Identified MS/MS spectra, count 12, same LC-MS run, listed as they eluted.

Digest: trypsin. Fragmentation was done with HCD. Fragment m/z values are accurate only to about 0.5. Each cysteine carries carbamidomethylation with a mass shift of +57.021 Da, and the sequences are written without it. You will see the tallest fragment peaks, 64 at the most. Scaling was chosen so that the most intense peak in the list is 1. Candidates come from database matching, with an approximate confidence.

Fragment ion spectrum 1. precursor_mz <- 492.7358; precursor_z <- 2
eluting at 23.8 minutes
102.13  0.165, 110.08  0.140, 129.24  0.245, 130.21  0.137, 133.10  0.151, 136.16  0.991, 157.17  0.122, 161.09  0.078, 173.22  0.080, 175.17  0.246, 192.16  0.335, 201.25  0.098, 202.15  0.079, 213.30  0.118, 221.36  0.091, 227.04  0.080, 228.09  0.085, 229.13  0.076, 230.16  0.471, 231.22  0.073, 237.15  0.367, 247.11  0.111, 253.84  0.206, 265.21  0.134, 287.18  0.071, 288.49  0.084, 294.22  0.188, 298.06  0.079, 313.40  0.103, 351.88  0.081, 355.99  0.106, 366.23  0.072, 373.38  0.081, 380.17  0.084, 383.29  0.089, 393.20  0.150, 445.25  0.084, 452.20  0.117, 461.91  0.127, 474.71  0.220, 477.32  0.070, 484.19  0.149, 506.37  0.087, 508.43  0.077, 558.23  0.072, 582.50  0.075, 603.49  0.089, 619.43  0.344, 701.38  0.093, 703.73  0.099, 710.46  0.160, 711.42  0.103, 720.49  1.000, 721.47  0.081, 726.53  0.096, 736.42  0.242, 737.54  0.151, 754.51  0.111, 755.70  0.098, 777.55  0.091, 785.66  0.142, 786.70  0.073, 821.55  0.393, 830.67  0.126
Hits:
1. YTTSEVER (98%)
Modifications: none
Matched intensity: 29%
Species: Deinococcus radiodurans
Fragment matches:
- y1, 175.17
- y5, 619.43
- y6, 720.49
- y7, 821.55
- b2, 265.21
- b3, 366.23
- b5, 582.50
- y1-H2O, 157.17
- y2-NH3, 287.18
- b2-H2O, 247.11
- a2, 237.15
- y6 13C, 721.47

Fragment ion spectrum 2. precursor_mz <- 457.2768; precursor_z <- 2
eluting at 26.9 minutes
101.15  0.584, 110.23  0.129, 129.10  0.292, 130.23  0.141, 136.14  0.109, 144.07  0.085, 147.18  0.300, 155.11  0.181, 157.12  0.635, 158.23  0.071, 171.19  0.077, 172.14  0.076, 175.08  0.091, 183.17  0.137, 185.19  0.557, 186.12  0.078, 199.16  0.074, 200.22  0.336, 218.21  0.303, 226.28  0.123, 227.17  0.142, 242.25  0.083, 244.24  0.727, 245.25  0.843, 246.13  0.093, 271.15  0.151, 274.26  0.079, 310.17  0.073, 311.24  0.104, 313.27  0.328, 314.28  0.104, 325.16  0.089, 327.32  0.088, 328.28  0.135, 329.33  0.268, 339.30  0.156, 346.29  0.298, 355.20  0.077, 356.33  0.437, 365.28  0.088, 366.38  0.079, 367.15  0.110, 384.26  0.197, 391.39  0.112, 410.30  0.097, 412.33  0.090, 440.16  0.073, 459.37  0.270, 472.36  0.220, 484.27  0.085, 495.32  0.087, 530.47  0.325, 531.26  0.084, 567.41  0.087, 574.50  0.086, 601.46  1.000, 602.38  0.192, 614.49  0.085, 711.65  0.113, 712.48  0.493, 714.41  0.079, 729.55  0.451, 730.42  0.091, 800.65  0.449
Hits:
1. LAQAALQAK (99%)
Modifications: none
Matched intensity: 46%
Species: Deinococcus radiodurans
Fragment matches:
- y1, 147.18
- y2, 218.21
- y3, 346.29
- y4, 459.37
- y5, 530.47
- y6, 601.46
- y7, 729.55
- y7(2+), 365.28
- y8, 800.65
- b2, 185.19
- b3, 313.27
- b4, 384.26
- y1-H2O, 129.10
- y2-H2O, 200.22
- y3-H2O, 328.28
- a2, 157.12
- y6 13C, 602.38
- y7 13C, 730.42

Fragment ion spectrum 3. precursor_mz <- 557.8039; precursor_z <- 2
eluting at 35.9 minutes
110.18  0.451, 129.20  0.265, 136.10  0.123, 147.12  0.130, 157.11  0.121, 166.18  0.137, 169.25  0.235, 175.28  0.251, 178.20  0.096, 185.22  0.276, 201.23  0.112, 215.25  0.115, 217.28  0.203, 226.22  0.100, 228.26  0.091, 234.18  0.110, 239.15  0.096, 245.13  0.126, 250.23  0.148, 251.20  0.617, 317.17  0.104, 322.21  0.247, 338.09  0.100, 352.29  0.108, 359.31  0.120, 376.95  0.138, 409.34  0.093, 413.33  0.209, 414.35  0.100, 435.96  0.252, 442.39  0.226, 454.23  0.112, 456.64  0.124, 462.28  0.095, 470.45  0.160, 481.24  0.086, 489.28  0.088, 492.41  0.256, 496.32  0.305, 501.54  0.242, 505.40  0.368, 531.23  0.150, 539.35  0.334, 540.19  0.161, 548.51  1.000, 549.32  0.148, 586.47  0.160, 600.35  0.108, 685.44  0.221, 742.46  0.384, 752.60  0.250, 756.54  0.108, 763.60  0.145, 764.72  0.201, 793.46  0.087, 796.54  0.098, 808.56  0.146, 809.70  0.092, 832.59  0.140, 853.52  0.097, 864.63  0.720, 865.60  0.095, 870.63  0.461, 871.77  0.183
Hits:
1. LHTYALSGPR (99%)
Modifications: none
Matched intensity: 31%
Species: Deinococcus radiodurans
Fragment matches:
- y1, 175.28
- y6, 600.35
- y7, 763.60
- y8, 864.63
- y9(2+), 501.54
- b2, 251.20
- b3, 352.29
- b5, 586.47
- precursor-H2O(2+), 548.51
- immonium H, 110.18
- immonium Y, 136.10
- y8 13C, 865.60

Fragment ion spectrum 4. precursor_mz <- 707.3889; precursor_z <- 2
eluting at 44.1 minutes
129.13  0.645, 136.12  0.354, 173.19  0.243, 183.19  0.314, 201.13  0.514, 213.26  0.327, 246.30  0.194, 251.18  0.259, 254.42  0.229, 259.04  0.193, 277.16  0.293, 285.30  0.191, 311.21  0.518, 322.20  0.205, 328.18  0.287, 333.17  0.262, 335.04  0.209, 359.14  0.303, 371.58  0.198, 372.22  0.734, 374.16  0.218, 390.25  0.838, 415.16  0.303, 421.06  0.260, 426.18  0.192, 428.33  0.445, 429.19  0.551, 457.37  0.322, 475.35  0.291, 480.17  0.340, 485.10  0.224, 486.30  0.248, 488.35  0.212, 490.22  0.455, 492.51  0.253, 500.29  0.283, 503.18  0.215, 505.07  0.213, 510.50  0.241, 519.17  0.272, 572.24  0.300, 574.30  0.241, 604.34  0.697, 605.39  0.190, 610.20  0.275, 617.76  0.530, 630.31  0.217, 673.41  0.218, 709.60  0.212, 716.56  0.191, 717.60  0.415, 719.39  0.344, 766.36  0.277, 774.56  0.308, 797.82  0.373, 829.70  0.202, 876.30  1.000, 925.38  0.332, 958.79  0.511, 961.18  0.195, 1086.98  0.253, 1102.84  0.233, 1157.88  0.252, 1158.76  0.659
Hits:
1. KQAQEIVELEAR (99%)
Modifications: none
Matched intensity: 16%
Species: Deinococcus radiodurans
Fragment matches:
- y2, 246.30
- y4, 488.35
- y5, 617.76
- y6, 716.56
- y6(2+), 359.14
- y7, 829.70
- y8, 958.79
- y8(2+), 480.17
- y9, 1086.98
- y10, 1157.88
- b7, 797.82

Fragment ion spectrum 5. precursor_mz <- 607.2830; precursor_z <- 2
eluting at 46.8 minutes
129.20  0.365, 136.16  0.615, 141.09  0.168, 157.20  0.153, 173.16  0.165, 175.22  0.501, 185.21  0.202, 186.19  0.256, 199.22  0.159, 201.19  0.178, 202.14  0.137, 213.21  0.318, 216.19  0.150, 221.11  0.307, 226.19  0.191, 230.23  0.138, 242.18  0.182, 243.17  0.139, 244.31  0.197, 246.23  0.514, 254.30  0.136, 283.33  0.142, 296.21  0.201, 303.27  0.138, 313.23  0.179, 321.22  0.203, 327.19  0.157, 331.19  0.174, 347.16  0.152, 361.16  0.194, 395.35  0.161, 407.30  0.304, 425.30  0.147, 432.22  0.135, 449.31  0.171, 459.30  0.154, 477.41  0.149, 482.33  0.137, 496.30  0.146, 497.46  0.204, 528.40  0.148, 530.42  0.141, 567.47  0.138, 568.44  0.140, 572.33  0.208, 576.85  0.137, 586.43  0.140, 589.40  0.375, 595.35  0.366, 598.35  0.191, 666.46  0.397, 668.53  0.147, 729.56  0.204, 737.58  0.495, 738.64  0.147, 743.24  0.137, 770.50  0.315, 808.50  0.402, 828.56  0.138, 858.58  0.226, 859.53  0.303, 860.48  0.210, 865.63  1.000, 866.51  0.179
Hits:
1. GGAYGAAASFDAR (99%)
Modifications: none
Matched intensity: 42%
Species: Deinococcus radiodurans
Fragment matches:
- y1, 175.22
- y2, 246.23
- y3, 361.16
- y5, 595.35
- y6, 666.46
- y7, 737.58
- y8, 808.50
- y9, 865.63
- b3, 186.19
- b6, 477.41
- y1-H2O, 157.20
- b4-H2O, 331.19
- b6-H2O, 459.30
- b7-H2O, 530.42
- a4, 321.22
- precursor-H2O(2+), 598.35
- immonium Y, 136.16
- y7 13C, 738.64
- y9 13C, 866.51

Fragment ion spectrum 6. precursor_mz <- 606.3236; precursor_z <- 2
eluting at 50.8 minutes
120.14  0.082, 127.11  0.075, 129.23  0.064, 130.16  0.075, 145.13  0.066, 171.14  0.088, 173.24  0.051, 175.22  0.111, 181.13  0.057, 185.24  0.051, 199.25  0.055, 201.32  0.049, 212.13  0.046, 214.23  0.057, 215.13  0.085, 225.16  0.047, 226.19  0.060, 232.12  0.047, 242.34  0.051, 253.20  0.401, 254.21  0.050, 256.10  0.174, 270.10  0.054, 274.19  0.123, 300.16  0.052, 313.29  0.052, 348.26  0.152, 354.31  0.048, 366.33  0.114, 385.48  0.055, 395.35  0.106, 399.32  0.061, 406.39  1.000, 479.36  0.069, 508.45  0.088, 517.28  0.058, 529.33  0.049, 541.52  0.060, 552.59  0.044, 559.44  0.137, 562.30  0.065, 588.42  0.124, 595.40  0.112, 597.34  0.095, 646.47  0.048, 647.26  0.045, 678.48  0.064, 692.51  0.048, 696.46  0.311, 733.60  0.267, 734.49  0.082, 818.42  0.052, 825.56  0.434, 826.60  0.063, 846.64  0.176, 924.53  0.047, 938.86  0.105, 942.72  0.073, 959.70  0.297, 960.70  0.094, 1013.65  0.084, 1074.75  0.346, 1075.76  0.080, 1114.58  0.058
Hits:
1. HDLLSETQLR (99%)
Modifications: none
Matched intensity: 34%
Species: Deinococcus radiodurans
Fragment matches:
- y1, 175.22
- y5, 646.47
- y6, 733.60
- y7, 846.64
- y8, 959.70
- y9, 1074.75
- b2, 253.20
- b3, 366.33
- b4, 479.36
- b8, 924.53
- y8-NH3, 942.72
- b3-H2O, 348.26
- a2, 225.16
- precursor-H2O(2+), 597.34
- y6 13C, 734.49
- y8 13C, 960.70
- y9 13C, 1075.76

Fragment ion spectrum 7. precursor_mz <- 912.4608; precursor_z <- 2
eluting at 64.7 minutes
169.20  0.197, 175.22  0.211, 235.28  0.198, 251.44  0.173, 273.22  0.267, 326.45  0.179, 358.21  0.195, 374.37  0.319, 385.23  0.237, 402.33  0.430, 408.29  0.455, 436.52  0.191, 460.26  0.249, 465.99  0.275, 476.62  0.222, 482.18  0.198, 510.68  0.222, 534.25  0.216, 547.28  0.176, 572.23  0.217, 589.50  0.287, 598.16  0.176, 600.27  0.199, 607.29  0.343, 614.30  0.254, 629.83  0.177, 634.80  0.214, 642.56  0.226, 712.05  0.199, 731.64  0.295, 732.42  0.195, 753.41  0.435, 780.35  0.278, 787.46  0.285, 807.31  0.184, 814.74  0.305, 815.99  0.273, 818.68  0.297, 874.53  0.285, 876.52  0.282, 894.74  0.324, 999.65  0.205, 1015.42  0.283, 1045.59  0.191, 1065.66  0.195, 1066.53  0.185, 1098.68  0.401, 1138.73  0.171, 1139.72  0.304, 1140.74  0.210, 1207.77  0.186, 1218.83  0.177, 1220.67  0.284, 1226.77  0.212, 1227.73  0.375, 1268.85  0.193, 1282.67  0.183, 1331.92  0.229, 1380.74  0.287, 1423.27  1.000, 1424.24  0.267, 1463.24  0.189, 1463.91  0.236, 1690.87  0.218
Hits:
1. TNGEPVSGTYSGVVTLSR (90%)
Modifications: none
Matched intensity: 19%
Species: Deinococcus radiodurans
Fragment matches:
- y1, 175.22
- y7, 731.64
- y8, 818.68
- y11, 1139.72
- y12, 1226.77
- y14(2+), 712.05
- b3, 273.22
- b4, 402.33
- b4-NH3, 385.23
- a4, 374.37
- y10-NH3 or a11, 1065.66
- y11 13C, 1140.74

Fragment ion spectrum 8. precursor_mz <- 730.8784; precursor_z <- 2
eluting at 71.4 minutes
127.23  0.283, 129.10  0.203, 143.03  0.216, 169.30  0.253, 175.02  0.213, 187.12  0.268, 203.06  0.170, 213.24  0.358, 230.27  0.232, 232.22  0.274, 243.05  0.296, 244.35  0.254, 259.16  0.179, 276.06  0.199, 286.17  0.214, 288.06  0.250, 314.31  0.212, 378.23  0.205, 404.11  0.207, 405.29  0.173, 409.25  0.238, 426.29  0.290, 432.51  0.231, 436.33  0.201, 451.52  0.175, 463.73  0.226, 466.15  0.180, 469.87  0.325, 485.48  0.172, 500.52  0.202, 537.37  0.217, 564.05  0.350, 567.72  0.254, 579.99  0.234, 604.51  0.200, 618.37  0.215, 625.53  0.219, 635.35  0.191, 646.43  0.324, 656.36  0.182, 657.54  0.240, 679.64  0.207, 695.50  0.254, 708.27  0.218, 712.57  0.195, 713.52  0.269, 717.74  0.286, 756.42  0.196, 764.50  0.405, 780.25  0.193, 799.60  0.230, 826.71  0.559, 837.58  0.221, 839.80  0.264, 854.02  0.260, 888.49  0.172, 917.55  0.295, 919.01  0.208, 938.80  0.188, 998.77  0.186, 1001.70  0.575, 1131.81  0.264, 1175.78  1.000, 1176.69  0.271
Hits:
1. VWSSGQVIATAEGR (99%)
Modifications: none
Matched intensity: 20%
Species: Deinococcus radiodurans
Fragment matches:
- y1, 175.02
- y2, 232.22
- y6, 604.51
- y10, 1001.70
- y12, 1175.78
- b2, 286.17
- y8-NH3, 799.60
- y4 or a4, 432.51
- y12 13C, 1176.69

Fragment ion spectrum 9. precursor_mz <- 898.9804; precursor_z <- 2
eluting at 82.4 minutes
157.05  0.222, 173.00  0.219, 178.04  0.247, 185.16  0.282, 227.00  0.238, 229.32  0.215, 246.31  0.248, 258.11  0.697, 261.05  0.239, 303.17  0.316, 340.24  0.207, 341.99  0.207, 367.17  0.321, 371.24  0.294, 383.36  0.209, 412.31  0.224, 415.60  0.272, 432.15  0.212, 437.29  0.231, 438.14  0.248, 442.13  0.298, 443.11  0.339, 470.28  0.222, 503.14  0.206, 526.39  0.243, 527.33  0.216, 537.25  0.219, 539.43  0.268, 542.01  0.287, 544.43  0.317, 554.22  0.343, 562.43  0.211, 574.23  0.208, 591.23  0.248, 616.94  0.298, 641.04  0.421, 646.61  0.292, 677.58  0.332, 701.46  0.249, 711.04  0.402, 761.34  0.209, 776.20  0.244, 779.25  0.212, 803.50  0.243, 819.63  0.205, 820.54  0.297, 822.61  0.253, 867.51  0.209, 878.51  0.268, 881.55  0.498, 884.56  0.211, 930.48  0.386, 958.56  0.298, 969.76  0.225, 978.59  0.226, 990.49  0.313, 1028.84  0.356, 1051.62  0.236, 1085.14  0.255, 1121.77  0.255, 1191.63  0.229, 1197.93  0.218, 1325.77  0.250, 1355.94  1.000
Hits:
1. AADLAPLAEGVASGQLSAR (90%)
Modifications: none
Matched intensity: 21%
Species: Deinococcus radiodurans
Fragment matches:
- y2, 246.31
- y5, 574.23
- y14, 1355.94
- b3, 258.11
- b4, 371.24
- b5, 442.13
- b6, 539.43
- y1-H2O, 157.05
- y7-NH3, 701.46
- b11-H2O, 990.49

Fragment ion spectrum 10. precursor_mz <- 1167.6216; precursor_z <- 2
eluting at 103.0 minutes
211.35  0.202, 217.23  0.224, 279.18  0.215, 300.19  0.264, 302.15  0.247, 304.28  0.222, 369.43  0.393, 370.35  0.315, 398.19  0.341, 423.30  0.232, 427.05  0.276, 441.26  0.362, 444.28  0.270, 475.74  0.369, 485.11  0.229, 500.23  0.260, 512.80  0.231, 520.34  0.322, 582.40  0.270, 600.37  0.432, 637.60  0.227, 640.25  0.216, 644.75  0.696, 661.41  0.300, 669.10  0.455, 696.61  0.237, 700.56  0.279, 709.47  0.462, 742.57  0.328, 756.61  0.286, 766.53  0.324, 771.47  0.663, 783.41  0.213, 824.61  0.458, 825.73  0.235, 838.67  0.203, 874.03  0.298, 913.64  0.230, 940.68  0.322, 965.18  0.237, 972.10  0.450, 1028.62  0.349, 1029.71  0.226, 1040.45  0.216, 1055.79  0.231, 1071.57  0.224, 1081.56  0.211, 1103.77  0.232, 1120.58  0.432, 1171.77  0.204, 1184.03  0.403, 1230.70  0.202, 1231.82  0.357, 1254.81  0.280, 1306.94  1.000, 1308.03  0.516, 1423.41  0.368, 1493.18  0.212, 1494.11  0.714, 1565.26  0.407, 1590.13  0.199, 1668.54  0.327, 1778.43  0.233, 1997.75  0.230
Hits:
1. LPEGCTLAADPELTVVSVLPPR (90%)
Modifications: only the fixed ones
Matched intensity: 24%
Species: Deinococcus radiodurans
Fragment matches:
- y3, 369.43
- y12, 1306.94
- y14, 1493.18
- b2, 211.35
- b7, 771.47
- b9, 913.64
- b10, 1028.62
- b12, 1254.81
- b6-H2O, 640.25
- b8-H2O, 824.61
- b8-H2O 13C, 825.73
- b10 13C, 1029.71
- y12 13C, 1308.03

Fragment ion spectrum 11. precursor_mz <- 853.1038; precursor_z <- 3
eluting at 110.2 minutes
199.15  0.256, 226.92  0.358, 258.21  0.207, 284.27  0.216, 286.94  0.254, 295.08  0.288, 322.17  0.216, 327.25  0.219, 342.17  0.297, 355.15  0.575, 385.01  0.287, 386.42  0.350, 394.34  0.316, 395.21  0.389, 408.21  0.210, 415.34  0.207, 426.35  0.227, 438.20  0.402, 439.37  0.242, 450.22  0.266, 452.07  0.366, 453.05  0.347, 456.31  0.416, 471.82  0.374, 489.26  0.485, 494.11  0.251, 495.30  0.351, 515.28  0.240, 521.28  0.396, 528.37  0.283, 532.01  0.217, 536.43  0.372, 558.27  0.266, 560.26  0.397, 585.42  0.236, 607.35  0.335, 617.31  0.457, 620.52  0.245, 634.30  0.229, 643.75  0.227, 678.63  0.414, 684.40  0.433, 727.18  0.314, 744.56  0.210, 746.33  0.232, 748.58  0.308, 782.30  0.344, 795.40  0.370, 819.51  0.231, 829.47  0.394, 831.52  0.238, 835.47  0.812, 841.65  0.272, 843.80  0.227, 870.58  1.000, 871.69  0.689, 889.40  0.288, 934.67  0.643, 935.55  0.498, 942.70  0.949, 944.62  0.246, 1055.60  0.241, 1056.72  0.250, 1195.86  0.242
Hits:
1. LPEFDAVVALPGAETLGEQVAQM[Oxidation]R (90%)
Modifications: oxidation on M23
Matched intensity: 16%
Species: Deinococcus radiodurans
Fragment matches:
- y2, 322.17
- y3, 450.22
- y4, 521.28
- y5, 620.52
- y6, 748.58
- y8, 934.67
- b9, 942.70
- b10, 1055.60
- a7, 744.56

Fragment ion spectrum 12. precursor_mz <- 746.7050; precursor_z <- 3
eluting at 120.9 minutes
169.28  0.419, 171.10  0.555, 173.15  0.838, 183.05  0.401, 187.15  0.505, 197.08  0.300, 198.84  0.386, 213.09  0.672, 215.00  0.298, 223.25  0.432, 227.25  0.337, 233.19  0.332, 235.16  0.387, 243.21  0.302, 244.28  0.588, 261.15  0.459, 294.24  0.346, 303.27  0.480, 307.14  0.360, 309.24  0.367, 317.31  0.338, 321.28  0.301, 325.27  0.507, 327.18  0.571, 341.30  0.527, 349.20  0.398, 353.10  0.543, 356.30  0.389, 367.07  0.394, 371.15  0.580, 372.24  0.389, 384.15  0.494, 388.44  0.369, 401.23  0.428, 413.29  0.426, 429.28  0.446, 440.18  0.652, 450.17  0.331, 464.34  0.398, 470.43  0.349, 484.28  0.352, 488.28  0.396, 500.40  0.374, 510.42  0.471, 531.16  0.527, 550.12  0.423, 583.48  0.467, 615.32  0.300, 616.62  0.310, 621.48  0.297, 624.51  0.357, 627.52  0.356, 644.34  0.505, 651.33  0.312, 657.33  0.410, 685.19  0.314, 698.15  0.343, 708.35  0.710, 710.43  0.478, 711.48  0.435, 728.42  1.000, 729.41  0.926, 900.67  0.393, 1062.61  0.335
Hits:
1. DGAFPLLADVITSDDPM[Oxidation]VAFK (90%)
Modifications: oxidation on M17
Matched intensity: 13%
Species: Deinococcus radiodurans
Fragment matches:
- y2, 294.24
- y4, 464.34
- y6, 708.35
- b2, 173.15
- b3, 244.28
- b5, 488.28
- b10(2+), 500.40